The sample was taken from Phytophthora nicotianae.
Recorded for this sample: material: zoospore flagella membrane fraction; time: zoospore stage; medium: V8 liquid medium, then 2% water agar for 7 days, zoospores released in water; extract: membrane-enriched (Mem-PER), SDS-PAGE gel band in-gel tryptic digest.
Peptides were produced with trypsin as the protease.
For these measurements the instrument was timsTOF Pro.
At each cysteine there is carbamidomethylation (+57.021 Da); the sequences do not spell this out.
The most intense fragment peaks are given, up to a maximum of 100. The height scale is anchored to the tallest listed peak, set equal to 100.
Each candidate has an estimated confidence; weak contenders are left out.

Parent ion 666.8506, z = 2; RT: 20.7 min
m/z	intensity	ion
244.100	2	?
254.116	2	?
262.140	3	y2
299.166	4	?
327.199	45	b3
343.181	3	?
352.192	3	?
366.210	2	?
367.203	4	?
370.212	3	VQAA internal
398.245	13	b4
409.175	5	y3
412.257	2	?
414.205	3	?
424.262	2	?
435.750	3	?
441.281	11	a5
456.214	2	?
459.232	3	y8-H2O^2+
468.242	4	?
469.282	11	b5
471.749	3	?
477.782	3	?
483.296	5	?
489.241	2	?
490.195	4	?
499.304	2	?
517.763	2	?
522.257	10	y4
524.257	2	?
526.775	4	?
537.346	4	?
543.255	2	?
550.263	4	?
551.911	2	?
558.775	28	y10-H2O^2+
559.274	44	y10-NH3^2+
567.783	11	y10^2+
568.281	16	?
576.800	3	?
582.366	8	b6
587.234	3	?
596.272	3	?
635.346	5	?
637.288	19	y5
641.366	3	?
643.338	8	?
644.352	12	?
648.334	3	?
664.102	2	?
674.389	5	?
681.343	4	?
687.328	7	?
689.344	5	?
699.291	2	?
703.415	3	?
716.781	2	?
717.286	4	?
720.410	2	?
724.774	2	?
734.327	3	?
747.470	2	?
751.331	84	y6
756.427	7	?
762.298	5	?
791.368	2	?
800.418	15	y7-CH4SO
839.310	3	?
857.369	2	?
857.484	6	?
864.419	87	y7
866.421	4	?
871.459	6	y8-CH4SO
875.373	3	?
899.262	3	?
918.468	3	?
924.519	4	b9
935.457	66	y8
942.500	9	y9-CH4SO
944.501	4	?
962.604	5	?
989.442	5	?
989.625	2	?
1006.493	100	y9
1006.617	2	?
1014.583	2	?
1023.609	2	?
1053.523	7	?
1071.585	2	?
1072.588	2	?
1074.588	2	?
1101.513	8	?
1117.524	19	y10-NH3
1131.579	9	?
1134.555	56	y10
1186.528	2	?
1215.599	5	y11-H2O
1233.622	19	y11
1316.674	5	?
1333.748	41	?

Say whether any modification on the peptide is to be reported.
Yes. Modification entry: oxidation on M10.

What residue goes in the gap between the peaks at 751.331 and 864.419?
Here the gap is 113.088, a match for leucine or isoleucine (L/I) with its residue mass of 113.084.

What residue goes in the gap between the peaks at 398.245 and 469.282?
The separation is 71.037, consistent with alanine (A) at residue mass 71.037.

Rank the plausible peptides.
VVQAALNDLM(ox)DK
Match confidence: 99%